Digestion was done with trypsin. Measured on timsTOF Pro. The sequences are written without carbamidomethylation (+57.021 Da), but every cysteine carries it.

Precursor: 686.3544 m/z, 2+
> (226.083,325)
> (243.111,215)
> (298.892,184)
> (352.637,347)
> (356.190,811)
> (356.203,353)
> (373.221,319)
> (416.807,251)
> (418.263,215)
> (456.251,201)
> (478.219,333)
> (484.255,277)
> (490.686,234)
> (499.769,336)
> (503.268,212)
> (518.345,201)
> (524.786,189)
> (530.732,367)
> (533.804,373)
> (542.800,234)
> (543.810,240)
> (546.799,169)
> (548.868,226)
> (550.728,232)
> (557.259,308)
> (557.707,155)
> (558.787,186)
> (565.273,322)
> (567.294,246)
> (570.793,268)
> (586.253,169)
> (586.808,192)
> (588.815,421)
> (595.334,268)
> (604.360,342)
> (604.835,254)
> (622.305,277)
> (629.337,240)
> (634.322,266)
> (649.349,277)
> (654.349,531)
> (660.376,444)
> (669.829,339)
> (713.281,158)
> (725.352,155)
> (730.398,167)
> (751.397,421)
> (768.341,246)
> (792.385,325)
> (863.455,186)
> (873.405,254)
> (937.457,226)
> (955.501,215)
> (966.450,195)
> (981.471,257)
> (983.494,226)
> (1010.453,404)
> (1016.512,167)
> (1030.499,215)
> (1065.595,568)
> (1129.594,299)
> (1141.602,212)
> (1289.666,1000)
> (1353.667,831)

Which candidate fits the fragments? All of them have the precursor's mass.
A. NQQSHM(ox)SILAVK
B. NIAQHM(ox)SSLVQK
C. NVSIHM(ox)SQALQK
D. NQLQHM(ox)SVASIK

NQLQHM(ox)SVASIK, labeled D. b and y ions matched: 3 for A, 1 for B, 1 for C and 8 for D.

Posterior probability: 99%
Assignments: 226.083 -> b2-NH3 | 356.190 -> b3 | 418.263 -> y4 | 604.360 -> y6 | 629.337 -> y11^2 | 654.349 -> precursor-CH4SO^2 | 751.397 -> y7 | 768.341 -> b6 | 1016.512 -> y9 | 1065.595 -> y10-CH4SO | 1129.594 -> y10